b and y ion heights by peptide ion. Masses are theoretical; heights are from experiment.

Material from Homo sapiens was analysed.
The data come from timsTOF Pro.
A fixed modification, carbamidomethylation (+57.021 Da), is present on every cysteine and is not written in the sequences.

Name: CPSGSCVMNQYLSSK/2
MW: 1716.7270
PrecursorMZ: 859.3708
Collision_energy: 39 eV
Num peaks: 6
321.1768 80 y3
345.1227 53 b3
489.1762 68 b5
597.3243 75 y5
725.3828 39 y6
839.4258 100 y7

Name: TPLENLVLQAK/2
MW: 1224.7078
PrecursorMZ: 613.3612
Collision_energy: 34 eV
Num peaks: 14
312.1918 100 b3
346.2085 95 y3
441.2344 48 b4
459.2926 96 y4
555.2773 71 b5
558.3610 85 y5
668.3614 41 b6
671.4451 44 y6
767.4298 75 b7
785.4880 54 y7
880.5139 68 b8
914.5306 53 y8
1027.6146 41 y9
1124.6674 38 y10

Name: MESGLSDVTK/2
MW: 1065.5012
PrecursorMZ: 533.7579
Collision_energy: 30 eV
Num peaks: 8
347.2289 44 y3
462.2558 32 y4
549.2878 36 y5
662.3719 47 y6
719.3934 60 y7
720.2869 29 b7
806.4254 100 y8
935.4680 85 y9

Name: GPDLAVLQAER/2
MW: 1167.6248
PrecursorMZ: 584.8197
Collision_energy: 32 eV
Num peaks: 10
270.1085 72 b3
304.1616 58 y2
454.2296 42 b5
503.2572 61 y4
553.2980 100 b6
616.3413 49 y5
715.4097 53 y6
786.4468 95 y7
899.5309 50 y8
1014.5579 29 y9

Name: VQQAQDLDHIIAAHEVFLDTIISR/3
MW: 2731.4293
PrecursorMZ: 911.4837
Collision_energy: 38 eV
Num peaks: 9
356.1928 58 b3
488.3191 100 y4
555.2885 11 b5
589.3668 69 y5
835.4183 54 b15++
849.4829 99 y15++
1035.4854 62 b9
1072.5422 75 b19++
1253.1584 66 y22++